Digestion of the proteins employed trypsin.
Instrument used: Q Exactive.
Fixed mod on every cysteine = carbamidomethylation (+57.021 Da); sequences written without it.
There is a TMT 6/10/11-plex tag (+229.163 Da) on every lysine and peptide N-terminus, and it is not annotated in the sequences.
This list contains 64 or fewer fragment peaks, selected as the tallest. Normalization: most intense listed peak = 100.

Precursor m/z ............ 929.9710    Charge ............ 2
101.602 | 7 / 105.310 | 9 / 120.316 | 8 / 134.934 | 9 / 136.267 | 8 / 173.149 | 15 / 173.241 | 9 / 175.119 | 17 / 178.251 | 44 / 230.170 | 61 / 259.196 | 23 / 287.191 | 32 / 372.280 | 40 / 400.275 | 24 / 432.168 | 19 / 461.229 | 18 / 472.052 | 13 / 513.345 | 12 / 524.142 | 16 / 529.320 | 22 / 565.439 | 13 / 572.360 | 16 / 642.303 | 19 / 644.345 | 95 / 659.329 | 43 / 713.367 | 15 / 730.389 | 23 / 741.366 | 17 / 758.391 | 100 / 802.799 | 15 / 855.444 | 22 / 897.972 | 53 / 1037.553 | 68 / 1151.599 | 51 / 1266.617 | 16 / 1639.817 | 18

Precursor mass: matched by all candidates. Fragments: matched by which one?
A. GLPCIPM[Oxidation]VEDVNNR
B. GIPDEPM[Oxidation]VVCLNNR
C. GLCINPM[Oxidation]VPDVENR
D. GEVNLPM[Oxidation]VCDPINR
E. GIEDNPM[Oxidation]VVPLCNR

E, GIEDNPM[Oxidation]VVPLCNR. Matches among the b and y ions: 3 for A, 3 for B, 3 for C, 2 for D and 8 for E.

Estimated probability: 99%
Peak assignments: 175.119 -> y(1); 659.329 -> y(5); 287.191 -> b(1); 400.275 -> b(2); 529.320 -> b(3); 644.345 -> b(4); 758.391 -> b(5); 855.444 -> b(6); 432.168 -> y(3)-NH3; 642.303 -> y(5)-NH3; 1037.553 -> y(9)-CH4SO; 1151.599 -> y(10)-CH4SO; 1266.617 -> y(11)-CH4SO; 741.366 -> b(5)-NH3; 259.196 -> a(1); 372.280 -> a(2); 730.389 -> a(5); 897.972 -> p-CH4SO++; 230.170 -> tag ion